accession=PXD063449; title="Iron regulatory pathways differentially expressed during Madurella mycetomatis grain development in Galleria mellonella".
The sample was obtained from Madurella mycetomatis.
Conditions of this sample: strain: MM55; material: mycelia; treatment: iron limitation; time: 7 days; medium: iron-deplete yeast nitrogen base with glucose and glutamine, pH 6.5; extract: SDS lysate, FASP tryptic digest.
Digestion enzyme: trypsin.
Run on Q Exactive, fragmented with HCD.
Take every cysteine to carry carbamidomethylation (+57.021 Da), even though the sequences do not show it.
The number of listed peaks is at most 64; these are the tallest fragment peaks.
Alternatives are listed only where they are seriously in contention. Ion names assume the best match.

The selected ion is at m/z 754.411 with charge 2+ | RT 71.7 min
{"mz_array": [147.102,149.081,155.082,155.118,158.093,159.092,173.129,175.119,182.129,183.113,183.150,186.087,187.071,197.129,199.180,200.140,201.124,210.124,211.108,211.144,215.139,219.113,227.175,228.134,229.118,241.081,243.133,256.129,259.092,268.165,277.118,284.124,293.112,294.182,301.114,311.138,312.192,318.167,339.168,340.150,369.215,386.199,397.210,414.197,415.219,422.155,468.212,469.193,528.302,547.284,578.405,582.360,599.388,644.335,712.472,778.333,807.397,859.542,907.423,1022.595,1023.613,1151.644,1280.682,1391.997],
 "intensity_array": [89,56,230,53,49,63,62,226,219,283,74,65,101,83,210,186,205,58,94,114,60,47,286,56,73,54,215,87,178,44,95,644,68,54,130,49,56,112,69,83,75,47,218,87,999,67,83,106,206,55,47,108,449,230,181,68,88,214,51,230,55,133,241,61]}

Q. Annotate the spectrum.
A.
158.093  y1-NH3
175.119  y1
200.140  a2
210.124  b2-H2O
211.108  b2-NH3
228.134  b2
294.182  int(PLT-H2O)
312.192  int(PLT)
339.168  b3-H2O
340.150  b3-NH3
422.155  int(EEY)
468.212  b4-H2O
469.193  b4-NH3
582.360  y5-NH3
599.388  y5
712.472  y6
778.333  b6-H2O
859.542  y7
1022.595  y8
1151.644  y9
1280.682  y10

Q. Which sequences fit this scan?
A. QVEEYFIPLTIR
Certainty: 99%

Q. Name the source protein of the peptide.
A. Protein phosphatase PP2A regulatory subunit A (MMYC01_209882, A0A175VQ45), residues 102 to 113.

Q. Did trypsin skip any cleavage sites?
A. Zero.